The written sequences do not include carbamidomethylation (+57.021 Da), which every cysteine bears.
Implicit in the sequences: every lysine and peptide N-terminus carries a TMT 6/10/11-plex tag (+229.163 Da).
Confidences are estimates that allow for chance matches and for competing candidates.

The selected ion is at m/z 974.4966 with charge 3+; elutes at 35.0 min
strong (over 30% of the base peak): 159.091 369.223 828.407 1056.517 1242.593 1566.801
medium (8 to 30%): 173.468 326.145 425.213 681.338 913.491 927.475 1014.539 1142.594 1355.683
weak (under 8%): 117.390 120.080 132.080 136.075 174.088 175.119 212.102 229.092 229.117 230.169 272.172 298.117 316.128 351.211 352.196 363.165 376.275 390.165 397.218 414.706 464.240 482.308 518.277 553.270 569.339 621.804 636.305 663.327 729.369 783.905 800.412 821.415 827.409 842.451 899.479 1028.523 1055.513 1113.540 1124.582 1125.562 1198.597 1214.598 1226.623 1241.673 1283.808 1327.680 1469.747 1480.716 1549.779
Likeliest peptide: NSSYFVEWIPNNVQTALCSIPPR (0.99)
Modified residues: only the fixed ones
Elemental formula: C129[13C]4H202N33[15N]O38S
Monoisotopic mass: 2920.4745 Da
Mass error: -2.2 ppm
Explained intensity: 79%
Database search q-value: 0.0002
Protein match: Tubulin beta chain (CTHT_0041050, G0SA54)
Organism: Chaetomium thermophilum
Measured neutral mass: 2920.468 Da
Fragment ions: 120.080 = imm. F | 136.075 = imm. Y | 159.091 = imm. W | 175.119 = y1 | 212.102 = internal PN | 229.092 = internal NN | 229.117 = internal VE | 230.169 = intact tag | 272.172 = y2 | 298.117 = internal EW-H2O | 316.128 = internal EW | 326.145 = internal PNN | 351.211 = y3-H2O | 352.196 = y3-NH3 | 369.223 = y3 | 425.213 = internal PNNV | 482.308 = y4 | 518.277 = b3 | 553.270 = internal PNNVQ | 569.339 = y5 | 663.327 = b4-H2O | 681.338 = b4 | 729.369 = y6 | 783.905 = y14²⁺ | 800.412 = a5 | 828.407 = b5 | 842.451 = y7 | 899.479 = a6 | 913.491 = y8 | 927.475 = b6 | 1014.539 = y9 | 1028.523 = a7 | 1056.517 = b7 | 1124.582 = y10-H2O | 1125.562 = y10-NH3 | 1142.594 = y10 | 1214.598 = a8 | 1241.673 = y11 | 1242.593 = b8 | 1327.680 = a9 | 1355.683 = b9 | 1469.747 = y13

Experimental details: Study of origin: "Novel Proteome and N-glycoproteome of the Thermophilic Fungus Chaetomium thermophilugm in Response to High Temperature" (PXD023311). Sample organism: Thermochaetoides thermophila. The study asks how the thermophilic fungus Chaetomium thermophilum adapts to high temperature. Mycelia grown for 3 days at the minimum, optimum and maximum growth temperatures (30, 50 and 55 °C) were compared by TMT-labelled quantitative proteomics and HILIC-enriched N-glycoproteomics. The sample: strain: CGMCC 3.17990; material: mycelium; medium: CCM medium; time: 3 days growth; temperature: 30, 50 and 55 °C mixed in one TMT set; fraction: 10. Digestion enzyme: trypsin. Note that the data were acquired on Q Exactive Plus with HCD fragmentation.